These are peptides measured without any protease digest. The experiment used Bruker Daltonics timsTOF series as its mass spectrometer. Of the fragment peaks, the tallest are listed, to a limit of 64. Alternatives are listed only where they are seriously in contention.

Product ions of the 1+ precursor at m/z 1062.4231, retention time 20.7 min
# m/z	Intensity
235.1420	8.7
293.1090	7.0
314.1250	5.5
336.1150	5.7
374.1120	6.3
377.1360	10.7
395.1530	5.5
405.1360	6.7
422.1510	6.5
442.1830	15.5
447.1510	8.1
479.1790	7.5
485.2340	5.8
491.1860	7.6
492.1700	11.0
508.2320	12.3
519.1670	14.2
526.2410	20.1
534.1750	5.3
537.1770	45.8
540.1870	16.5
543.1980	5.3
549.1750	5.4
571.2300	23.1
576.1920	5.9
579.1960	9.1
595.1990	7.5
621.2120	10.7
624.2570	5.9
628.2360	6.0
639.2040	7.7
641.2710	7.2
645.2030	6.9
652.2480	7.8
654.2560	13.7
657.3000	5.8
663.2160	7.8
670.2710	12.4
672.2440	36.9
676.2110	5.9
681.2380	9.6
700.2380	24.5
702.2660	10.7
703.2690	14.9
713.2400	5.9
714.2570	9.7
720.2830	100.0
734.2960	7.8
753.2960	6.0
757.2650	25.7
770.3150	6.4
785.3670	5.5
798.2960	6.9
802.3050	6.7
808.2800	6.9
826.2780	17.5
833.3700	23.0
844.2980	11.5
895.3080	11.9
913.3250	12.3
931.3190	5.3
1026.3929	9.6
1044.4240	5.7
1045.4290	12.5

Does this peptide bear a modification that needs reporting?
No, there is none to report.

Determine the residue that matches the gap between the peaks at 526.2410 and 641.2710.
The residue mass of aspartate (D) is 115.0269, which matches the gap of 115.0300.

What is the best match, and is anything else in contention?
YEEDYGSSL, 99%

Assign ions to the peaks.
b2 293.1090
int(DYG) 336.1150
int(EED) 374.1120
int(YGSS) 395.1530
b3 422.1510
y5-H2O 508.2320
b4-H2O 519.1670
y5 526.2410
b4 537.1770
y6 641.2710
a5 672.2440
b5 700.2380
b6 757.2650
y7 770.3150
b7-H2O 826.2780
b7 844.2980
b8-H2O 913.3250
b8 931.3190

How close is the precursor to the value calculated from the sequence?
The expected m/z is 1062.4262, making the error -2.9 ppm.

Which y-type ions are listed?
y5, y6 and y7.